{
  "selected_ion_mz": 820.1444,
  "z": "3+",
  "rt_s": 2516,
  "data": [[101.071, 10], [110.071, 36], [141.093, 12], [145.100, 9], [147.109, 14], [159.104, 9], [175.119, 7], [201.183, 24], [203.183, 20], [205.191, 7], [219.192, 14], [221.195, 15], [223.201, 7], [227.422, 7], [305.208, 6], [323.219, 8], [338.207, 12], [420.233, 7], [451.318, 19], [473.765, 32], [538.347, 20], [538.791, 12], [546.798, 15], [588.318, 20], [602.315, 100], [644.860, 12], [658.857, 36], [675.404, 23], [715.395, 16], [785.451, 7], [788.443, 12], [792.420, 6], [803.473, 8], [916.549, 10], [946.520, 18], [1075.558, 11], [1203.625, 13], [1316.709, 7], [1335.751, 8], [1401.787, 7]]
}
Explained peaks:
mz,ion
451.318,y1
538.347,y2
675.404,y3
338.207,y3²⁺
803.473,y4
916.549,y5
946.520,b5
473.765,b5²⁺
1075.558,b6
1203.625,b7
602.315,b7²⁺
1316.709,b8
658.857,b8²⁺
715.395,b9²⁺
785.451,y4-H2O
101.071,immonium Q
110.071,immonium H
Possible identities: {"[iTRAQ8plex]-RQELDEQILLLQHSK[iTRAQ8plex]": "99%"}
Mods: an iTRAQ 8-plex tag on the N-terminus and an iTRAQ 8-plex tag on K15
Chemical formula: C94[13C]14H184N30[15N]2O32
Error: -2.1 ppm
Stretches of unproven order: R1-D5

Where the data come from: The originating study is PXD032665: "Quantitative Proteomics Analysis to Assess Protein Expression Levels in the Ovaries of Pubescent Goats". The sample was taken from Capra hircus. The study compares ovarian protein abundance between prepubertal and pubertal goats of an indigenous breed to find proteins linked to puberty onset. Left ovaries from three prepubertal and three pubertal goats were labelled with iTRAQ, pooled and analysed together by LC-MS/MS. Sample conditions: strain: Anhui white goat; material: ovary; itraq mix: prepubertal and pubertal ovaries. Digestion enzyme: trypsin. The data come from Q Exactive HF.